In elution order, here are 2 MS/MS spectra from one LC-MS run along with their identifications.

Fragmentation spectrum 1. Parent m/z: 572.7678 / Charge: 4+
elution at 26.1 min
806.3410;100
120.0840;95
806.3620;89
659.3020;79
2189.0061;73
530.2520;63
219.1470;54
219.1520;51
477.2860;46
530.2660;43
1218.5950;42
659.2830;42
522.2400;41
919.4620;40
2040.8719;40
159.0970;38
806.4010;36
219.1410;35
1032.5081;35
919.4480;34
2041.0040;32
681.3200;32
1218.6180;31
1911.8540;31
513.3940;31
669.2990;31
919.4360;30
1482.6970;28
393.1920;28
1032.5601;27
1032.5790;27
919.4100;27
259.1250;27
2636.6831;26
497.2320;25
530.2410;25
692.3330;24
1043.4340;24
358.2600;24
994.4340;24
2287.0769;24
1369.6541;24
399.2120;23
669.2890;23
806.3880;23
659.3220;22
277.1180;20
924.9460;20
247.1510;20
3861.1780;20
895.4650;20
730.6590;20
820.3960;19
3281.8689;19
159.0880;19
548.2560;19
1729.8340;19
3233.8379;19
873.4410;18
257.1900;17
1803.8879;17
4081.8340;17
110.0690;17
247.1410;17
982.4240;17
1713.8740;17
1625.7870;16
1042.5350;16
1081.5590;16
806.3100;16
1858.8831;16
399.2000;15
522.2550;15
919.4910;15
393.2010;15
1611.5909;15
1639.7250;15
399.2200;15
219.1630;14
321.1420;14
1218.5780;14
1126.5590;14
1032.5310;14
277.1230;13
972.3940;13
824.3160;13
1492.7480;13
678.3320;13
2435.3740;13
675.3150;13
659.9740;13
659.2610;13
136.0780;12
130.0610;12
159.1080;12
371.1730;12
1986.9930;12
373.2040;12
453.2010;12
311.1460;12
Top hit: VFESWM[+15.9949]HHWLLFEMSRH (98%)
Calculated monoisotopic mass: 2287.0455 Da
Precursor mass error: -1.5 ppm
Peak assignments: {"y6": 806.3620, "y5": 659.3020, "y16": 2189.0061, "y4": 530.2520, "a2": 219.1470, "y7": 919.4480, "y15^3+": 681.3200, "y9": 1218.6180, "b11": 1482.6970, "b10": 1369.6541, "y3": 399.2120, "b12-H2O^2+": 806.3880, "y12^2+": 820.3960, "immonium H": 110.0690, "b2": 247.1410, "y12": 1639.7250, "y5-H2O^2+": 321.1420, "y8": 1032.5310, "y11": 1492.7480, "y10^2+": 678.3320}

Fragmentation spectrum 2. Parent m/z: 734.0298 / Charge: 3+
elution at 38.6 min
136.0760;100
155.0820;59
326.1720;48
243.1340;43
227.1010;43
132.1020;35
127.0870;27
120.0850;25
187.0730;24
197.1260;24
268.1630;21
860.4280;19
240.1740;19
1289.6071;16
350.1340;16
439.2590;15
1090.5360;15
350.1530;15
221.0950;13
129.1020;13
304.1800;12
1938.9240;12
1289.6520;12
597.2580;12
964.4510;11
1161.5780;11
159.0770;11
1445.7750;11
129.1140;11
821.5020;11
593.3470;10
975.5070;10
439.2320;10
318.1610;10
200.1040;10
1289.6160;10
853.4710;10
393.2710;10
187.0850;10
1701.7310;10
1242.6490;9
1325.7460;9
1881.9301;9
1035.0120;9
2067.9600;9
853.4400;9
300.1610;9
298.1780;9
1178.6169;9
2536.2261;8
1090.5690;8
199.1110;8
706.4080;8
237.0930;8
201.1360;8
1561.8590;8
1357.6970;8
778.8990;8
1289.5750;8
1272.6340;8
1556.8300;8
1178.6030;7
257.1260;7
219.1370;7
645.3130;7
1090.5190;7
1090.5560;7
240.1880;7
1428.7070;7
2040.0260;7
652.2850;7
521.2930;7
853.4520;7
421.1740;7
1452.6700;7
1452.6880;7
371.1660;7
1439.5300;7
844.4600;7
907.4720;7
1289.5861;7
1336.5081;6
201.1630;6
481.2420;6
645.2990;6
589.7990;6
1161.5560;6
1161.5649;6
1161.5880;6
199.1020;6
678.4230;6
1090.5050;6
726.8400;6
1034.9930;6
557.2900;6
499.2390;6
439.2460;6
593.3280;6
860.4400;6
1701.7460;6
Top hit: GPIPEVLKNYMDAQYYGEI (99%)
Calculated monoisotopic mass: 2199.0558 Da
Precursor mass error: +5.3 ppm
Peak assignments: {"immonium Y": 136.0760, "b2": 155.0820, "int. PEV": 326.1720, "y2-H2O": 243.1340, "y1": 132.1020, "a2": 127.0870, "b3": 268.1630, "b15^2+": 860.4280, "a3": 240.1740, "int. YGE": 350.1340, "int. IPEV": 439.2590, "y3": 318.1610, "b11": 1242.6490, "y3-H2O": 300.1610, "b7": 706.4080, "b12": 1357.6970, "b14^2+": 778.8990, "b14": 1556.8300, "b13": 1428.7070, "y4": 481.2420, "a7": 678.4230, "b18^2+": 1034.9930, "b6": 593.3280}

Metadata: Sample source (organism): Homo sapiens. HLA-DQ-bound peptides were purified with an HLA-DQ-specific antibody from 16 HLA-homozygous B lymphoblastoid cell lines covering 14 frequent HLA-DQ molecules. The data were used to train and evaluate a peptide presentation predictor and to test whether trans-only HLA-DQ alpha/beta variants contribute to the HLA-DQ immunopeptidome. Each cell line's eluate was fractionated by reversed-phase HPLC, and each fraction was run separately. Recorded for this sample: run type: fraction series; strain: IHW09004; material: HLA-homozygous B lymphoblastoid cells; medium: RPMI with 15% fetal bovine serum and sodium pyruvate; extract: HLA-DQ-bound peptides (SPVL3 antibody affinity eluate); fraction: RP-HPLC fraction 26. The analysis was done without digesting the sample with a protease. What were the spectra measured on? TripleTOF 5600.